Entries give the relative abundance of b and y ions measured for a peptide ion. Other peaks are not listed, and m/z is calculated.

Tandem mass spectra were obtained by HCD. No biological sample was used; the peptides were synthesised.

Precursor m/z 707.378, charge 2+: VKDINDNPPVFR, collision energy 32
175.119 -- 17 y1
228.171 -- 25 b2
322.187 -- 13 y2
343.198 -- 31 b3
421.256 -- 2 y3
456.282 -- 7 b4
518.309 -- 18 y4
570.325 -- 4 b5
615.361 -- 100 y5
657.844 -- 41 y11^2
685.352 -- 10 b6
729.404 -- 68 y6
799.394 -- 8 b7
844.431 -- 28 y7
896.447 -- 1 b8
958.474 -- 76 y8
1071.558 -- 36 y9
1092.568 -- 2 b10
1186.585 -- 98 y10
1314.680 -- 2 y11

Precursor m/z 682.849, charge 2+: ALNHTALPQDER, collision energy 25
175.119 -- 11 y1
185.128 -- 8 b2
299.171 -- 4 b3
304.162 -- 94 y2
419.188 -- 3 y3
436.230 -- 28 b4
533.767 -- 57 y9^2
537.278 -- 44 b5
590.789 -- 69 y10^2
608.315 -- 31 b6
644.300 -- 100 y5
647.331 -- 9 y11^2
721.399 -- 69 b7
757.384 -- 34 y6
828.421 -- 77 y7
929.469 -- 79 y8
1061.537 -- 49 b10
1066.528 -- 17 y9
1180.571 -- 7 y10
1190.580 -- 4 b11

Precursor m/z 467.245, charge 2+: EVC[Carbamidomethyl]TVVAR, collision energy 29
175.119 -- 13 y1
229.118 -- 11 b2
246.156 -- 23 y2
345.224 -- 48 y3
353.189 -- 23 y6^2
389.149 -- 2 b3
444.293 -- 51 y4
545.341 -- 72 y5
688.333 -- 2 b6
705.371 -- 100 y6